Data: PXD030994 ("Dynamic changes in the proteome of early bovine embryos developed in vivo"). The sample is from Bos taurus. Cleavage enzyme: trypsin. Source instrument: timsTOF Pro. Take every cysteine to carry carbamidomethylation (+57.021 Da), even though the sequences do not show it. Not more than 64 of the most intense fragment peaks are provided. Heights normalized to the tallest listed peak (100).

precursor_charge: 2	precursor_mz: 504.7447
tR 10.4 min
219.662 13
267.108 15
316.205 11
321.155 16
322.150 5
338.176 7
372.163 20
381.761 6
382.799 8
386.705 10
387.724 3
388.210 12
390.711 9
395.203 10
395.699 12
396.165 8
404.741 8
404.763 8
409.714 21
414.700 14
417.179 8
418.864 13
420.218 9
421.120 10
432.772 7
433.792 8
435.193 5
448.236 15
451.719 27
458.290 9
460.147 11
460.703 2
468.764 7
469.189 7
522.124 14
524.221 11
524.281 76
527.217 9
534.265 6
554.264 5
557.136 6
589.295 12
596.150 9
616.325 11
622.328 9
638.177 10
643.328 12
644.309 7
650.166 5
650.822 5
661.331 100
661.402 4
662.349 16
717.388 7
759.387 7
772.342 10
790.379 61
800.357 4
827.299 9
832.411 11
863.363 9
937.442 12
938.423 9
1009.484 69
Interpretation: AFEHSVYR (prob. 99%)
PTMs: none
Error: -7.6 ppm
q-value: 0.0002
Protein match: 5'-nucleotidase (NT5E, A0A3Q1MCG3)
Location: 434-441
Explained peaks:
219.662 13 (n/a)
267.108 15 (n/a)
316.205 11 (n/a)
321.155 16 (y2-17)
322.150 5 (n/a)
338.176 7 (y2)
372.163 20 (n/a)
381.761 6 (n/a)
382.799 8 (n/a)
386.705 10 (n/a)
387.724 3 (n/a)
388.210 12 (n/a)
390.711 9 (n/a)
395.203 10 (n/a)
395.699 12 (y6^2)
396.165 8 (n/a)
404.741 8 (n/a)
404.763 8 (n/a)
409.714 21 (n/a)
414.700 14 (n/a)
417.179 8 (n/a)
418.864 13 (n/a)
420.218 9 (y3-17)
421.120 10 (n/a)
432.772 7 (n/a)
433.792 8 (n/a)
435.193 5 (n/a)
448.236 15 (n/a)
451.719 27 (n/a)
458.290 9 (n/a)
460.147 11 (n/a)
460.703 2 (n/a)
468.764 7 (n/a)
469.189 7 (n/a)
522.124 14 (n/a)
524.221 11 (n/a)
524.281 76 (y4)
527.217 9 (n/a)
534.265 6 (n/a)
554.264 5 (n/a)
557.136 6 (n/a)
589.295 12 (n/a)
596.150 9 (n/a)
616.325 11 (n/a)
622.328 9 (n/a)
638.177 10 (n/a)
643.328 12 (y5-18)
644.309 7 (y5-17)
650.166 5 (n/a)
650.822 5 (n/a)
661.331 100 (y5)
661.402 4 (n/a)
662.349 16 (n/a)
717.388 7 (n/a)
759.387 7 (n/a)
772.342 10 (n/a)
790.379 61 (y6)
800.357 4 (n/a)
827.299 9 (n/a)
832.411 11 (n/a)
863.363 9 (n/a)
937.442 12 (y7)
938.423 9 (n/a)
1009.484 69 (n/a)